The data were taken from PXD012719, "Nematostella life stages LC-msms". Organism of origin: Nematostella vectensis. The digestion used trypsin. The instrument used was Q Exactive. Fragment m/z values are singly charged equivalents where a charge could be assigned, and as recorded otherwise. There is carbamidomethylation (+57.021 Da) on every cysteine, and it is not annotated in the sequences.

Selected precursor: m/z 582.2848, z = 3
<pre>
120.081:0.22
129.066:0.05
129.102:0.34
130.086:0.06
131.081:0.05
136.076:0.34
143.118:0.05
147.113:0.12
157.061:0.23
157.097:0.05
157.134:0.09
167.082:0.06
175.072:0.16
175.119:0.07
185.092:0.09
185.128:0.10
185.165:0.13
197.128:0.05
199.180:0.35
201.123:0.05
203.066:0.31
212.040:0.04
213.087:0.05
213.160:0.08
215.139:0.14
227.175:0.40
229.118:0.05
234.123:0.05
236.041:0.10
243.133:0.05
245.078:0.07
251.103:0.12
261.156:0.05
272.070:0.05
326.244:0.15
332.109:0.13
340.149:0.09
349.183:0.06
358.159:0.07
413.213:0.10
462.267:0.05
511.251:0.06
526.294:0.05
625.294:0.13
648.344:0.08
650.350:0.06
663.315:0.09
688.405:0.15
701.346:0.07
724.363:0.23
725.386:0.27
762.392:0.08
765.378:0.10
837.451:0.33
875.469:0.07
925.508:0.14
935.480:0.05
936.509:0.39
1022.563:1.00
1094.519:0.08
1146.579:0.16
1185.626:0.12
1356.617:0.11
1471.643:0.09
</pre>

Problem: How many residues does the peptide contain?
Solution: It has 15 residues.

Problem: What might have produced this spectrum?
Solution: SDELDYPSIAQLHEK
Estimated confidence: 0.99

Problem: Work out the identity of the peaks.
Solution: 129.102: y1-H2O | 130.086: y1-NH3 | 136.076: Imm-Y | 147.113: y1 | 175.072: a2 | 203.066: b2 | 332.109: b3 | 340.149: int DEL-H2O | 358.159: int DEL | 413.213: y3 | 526.294: y4 | 725.386: y6 | 925.508: y8 | 1022.563: y9 | 1185.626: y10